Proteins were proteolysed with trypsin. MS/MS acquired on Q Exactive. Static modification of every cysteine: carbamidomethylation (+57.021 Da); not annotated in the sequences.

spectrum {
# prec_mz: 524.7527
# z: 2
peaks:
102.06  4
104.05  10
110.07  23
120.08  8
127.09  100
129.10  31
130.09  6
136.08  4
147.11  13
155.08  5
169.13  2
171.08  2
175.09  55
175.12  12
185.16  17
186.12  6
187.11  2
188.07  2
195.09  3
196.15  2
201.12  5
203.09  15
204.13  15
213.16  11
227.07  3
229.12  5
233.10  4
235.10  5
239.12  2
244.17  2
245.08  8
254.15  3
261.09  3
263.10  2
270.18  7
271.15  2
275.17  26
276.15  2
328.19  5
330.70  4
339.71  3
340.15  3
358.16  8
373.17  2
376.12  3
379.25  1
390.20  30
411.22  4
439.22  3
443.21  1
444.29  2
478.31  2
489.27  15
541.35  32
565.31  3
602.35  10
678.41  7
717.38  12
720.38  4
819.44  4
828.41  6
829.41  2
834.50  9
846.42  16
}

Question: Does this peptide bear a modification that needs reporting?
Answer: None.

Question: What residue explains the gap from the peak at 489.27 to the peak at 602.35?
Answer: Between the peaks lies a gap of 113.08, matching leucine or isoleucine (L/I), for which the residue mass is 113.08.

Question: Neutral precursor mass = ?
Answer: 1047.491 Da, which is the difference m/z − 1.00728 multiplied by 2.

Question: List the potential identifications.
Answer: AMEDLVDAGK (0.99)

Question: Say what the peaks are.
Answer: 175.09 = a2, 129.10 = y1-H2O, 390.20 = y4, 275.17 = y3, 846.42 = y8, 203.09 = b2, 204.13 = y2, 489.27 = y5, 147.11 = y1, 717.38 = y7, 104.05 = immonium M, 602.35 = y6, 358.16 = EDL internal, 186.12 = y2-H2O, 828.41 = y8-H2O, 130.09 = y1-NH3, 328.19 = DLV internal, 102.06 = immonium E, 340.15 = EDL-H2O internal, 376.12 = MED internal, 373.17 = y4-NH3, 187.11 = y2-NH3, 443.21 = DLVD internal